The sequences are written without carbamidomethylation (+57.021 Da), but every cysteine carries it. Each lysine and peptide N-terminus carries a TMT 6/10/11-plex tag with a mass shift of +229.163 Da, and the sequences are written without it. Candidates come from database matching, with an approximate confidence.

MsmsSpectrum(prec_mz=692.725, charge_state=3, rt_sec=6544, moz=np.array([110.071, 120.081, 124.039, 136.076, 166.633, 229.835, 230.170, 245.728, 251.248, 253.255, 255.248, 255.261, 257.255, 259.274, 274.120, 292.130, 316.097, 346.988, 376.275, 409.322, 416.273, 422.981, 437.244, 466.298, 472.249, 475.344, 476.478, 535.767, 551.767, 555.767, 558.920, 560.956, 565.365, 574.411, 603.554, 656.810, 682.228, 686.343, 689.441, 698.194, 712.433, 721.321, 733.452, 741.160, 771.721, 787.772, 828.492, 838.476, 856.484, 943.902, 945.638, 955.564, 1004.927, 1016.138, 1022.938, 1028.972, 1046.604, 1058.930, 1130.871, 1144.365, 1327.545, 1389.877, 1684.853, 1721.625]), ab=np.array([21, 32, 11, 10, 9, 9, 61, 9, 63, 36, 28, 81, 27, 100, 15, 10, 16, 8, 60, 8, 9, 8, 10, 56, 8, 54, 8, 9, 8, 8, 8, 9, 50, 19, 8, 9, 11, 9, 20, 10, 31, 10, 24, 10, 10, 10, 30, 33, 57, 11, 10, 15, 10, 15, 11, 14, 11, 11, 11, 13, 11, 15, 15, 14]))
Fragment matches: 376.275 (y1 +K) | 475.344 (y2 +V) | 574.411 (y3 +V) | 689.441 (y4 +D) | 466.298 (b2 +HV) | 565.365 (b3 +V) | 712.433 (b4 +F) | 856.484 (b6 +GS) | 955.564 (b7 +V) | 838.476 (b6-H2O) | 828.492 (a6) | 274.120 (int. FGS-H2O) | 292.130 (int. FGS) | 110.071 (imm. H) | 120.081 (imm. F) | 230.170 (whole tag)
Candidates: {"HVVFGSVVEGM[Oxidation]DVVK": 0.99}
Modified residues: oxidation on M11 | Calculated mass: 2075.1491 Da | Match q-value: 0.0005 | Source protein: Peptidyl-prolyl cis-trans isomerase (MGAL_10B026660, A0A8B6BIH5) | Position in protein: 140-154 | Neutral mass: 2075.153 Da

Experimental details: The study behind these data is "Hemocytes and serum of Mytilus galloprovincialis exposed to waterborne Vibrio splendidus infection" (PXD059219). Sample species: Mytilus galloprovincialis. Digestion: trypsin. The experiment used LTQ Orbitrap Elite as its mass spectrometer.